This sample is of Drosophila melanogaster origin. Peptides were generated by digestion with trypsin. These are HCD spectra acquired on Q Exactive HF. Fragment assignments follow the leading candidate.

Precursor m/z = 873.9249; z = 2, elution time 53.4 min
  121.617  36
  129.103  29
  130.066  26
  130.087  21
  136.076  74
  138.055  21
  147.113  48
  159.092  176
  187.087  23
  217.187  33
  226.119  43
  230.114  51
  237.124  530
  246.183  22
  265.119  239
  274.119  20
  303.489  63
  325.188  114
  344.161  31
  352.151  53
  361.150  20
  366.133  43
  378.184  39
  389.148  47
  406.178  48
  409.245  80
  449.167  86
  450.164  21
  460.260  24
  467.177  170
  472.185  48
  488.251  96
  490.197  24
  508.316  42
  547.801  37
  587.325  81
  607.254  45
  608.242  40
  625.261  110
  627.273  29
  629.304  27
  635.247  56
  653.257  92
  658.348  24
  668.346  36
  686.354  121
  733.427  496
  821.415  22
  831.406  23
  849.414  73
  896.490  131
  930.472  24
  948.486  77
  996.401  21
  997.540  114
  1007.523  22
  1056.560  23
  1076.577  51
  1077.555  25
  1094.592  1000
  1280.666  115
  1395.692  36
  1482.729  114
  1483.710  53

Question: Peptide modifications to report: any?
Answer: None to report.

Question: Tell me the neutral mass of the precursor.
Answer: First m/z − 1.00728, then × 2: 1745.835 Da.

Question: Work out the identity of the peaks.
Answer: y1 147.113, y2 246.183, y3 409.245, y4 508.316, y6 733.427, y7 896.490, y8 997.540, y9 1094.592, y9²⁺ 547.801, y10 1280.666, y11 1395.692, y12 1482.729, b2 265.119, b3 352.151, b4 467.177, b5 653.257, y1-H2O 129.103, y1-NH3 130.087, y9-H2O 1076.577, y9-NH3 1077.555, b4-H2O 449.167, b5-H2O 635.247, a2 237.124, a5 625.261, int PQ 226.119, int PQV 325.188, int YSD 366.133, int SDW 389.148, int YPQV 488.251, int PTYPQV 686.354, Imm-Y 136.076, Imm-W 159.092

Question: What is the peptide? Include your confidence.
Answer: TYSDWPTYPQVYVK [very strong]

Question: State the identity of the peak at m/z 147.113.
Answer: m/z 147.113 = y1; the last residue (K), charge 1+.